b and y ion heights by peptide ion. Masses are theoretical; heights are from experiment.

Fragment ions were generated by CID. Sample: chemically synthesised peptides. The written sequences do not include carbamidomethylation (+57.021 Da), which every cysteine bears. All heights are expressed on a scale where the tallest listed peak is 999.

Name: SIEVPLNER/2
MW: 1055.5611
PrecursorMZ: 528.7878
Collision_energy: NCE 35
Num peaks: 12
175.119 40 y1
201.123 180 b2
304.162 50 y2
314.674 110 y5^2+
330.166 250 b3
418.204 30 y3
429.234 529 b4
485.272 30 y8^2+
628.341 999 y5
639.371 10 b6
727.410 210 y6
856.452 370 y7

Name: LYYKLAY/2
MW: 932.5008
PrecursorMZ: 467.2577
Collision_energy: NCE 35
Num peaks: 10
182.081 100 y1
253.118 30 y2
277.155 330 b2
376.721 20 b6^2+
440.218 20 b3
494.297 50 y4
657.361 999 y5
681.397 30 b5
752.434 140 b6
820.424 60 y6

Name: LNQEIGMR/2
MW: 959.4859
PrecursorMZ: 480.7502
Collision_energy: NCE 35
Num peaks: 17
175.119 120 y1
228.134 350 b2
238.636 10 y4^2+
303.157 30 y5^2+
306.159 80 y2
356.193 160 b3
363.181 769 y3
367.187 180 y6^2+
424.208 200 y7^2+
476.265 300 y4
485.235 20 b4
598.320 220 b5
605.308 410 y5
655.341 40 b6
733.366 999 y6
786.381 80 b7
847.409 90 y7

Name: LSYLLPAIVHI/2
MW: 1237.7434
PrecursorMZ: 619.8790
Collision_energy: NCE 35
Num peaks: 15
269.161 20 y2
364.187 80 b3
368.229 20 y3
477.271 180 b4
481.313 20 y4
519.821 100 y9^2+
552.350 10 y5
554.332 30 b10^2+
563.337 20 y10^2+
590.355 430 b5
649.403 999 y6
762.487 260 y7
871.529 10 b8
875.571 80 y8
1038.635 40 y9